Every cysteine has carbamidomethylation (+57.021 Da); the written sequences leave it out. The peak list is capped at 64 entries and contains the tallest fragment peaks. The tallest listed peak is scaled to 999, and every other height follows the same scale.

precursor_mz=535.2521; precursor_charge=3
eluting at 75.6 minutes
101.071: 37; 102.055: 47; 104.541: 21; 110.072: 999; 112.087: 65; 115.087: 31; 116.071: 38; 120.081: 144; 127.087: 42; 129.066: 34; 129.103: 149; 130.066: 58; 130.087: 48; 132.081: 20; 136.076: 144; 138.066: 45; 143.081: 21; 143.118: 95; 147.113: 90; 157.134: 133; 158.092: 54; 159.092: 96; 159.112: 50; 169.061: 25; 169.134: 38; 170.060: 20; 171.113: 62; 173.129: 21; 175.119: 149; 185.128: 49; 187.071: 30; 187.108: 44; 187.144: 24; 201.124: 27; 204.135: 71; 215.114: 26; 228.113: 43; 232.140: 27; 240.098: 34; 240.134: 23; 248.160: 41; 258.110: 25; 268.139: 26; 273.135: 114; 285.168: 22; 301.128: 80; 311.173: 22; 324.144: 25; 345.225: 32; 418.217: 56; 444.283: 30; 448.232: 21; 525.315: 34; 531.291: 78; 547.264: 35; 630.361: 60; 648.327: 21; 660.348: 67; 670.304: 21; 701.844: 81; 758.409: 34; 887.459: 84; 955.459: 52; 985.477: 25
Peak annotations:
| m/z | ion |
|---|---|
| 110.072 | immonium H |
| 175.119 | y1 |
| 136.076 | immonium Y |
| 273.135 | a2 |
| 159.092 | immonium W |
| 301.128 | b2 |
| 660.348 | y5 |
| 112.087 | immonium R-NH3 |
| 418.217 | y3 |
| 158.092 | y1-NH3 |
| 955.459 | y8-CH4SO |
| 102.055 | immonium E |
| 101.071 | immonium Q |
| 547.264 | y4 |
| 232.140 | y2 |
| 215.114 | y2-NH3 |
| 285.168 | QR internal |
| 448.232 | YQR internal |
First choice: HYQRPM[+15.9949]DIEWGR [high, 99%]
Molecular formula: C70H102N22O20S
Cleavages seen: 6 of 11
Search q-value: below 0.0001
Source protein: Phosphoenolpyruvate synthase (ppsA, A0ABR4RGW5)
Position in protein: 305-316
Precursor neutral mass: 1602.734 Da
Stretches of unproven order: H1-Y2, Q3-D7

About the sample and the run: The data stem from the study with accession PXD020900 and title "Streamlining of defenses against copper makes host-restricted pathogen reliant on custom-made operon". Derived from Bordetella bronchiseptica. Sample conditions: material: cells; medium: Stainer-Scholte medium. Peptides were generated by digestion with trypsin. The spectra were recorded on Q Exactive.